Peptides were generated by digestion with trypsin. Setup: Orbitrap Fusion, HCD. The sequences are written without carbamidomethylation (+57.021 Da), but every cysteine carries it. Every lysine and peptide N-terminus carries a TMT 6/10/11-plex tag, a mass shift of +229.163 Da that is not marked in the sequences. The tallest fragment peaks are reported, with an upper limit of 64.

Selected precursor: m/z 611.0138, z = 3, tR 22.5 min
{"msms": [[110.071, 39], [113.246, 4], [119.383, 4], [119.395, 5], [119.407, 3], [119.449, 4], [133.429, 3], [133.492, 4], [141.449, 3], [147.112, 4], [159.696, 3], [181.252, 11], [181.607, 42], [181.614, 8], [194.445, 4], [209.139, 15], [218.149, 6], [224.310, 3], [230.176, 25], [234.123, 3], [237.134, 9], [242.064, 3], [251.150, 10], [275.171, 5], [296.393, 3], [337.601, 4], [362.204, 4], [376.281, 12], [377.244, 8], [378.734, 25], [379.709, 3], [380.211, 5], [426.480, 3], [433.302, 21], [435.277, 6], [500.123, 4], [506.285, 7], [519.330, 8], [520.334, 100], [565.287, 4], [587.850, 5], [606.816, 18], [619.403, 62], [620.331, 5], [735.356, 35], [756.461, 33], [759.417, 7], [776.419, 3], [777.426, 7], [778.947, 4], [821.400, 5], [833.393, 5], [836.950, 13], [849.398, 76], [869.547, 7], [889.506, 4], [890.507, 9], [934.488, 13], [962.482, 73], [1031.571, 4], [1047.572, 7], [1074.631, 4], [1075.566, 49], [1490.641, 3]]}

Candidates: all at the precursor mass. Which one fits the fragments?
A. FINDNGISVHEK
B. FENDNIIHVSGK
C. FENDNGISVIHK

Answer: B
Looking at matched b and y ions, we get 2 for A, 16 for B and 6 for C.

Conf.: 0.99
Peak assignments: 110.071 -> immonium H | 251.150 -> int IH | 376.281 -> y1+ | 377.244 -> b1+ | 378.734 -> y5++ | 433.302 -> y2+ | 435.277 -> y6++ | 506.285 -> b2+ | 520.334 -> y3+ | 606.816 -> b8++ | 619.403 -> y4+ | 620.331 -> b3+ | 735.356 -> b4+ | 756.461 -> y5+ | 821.400 -> a5+ | 849.398 -> b5+ | 869.547 -> y6+ | 934.488 -> a6+ | 962.482 -> b6+ | 1047.572 -> a7+ | 1075.566 -> b7+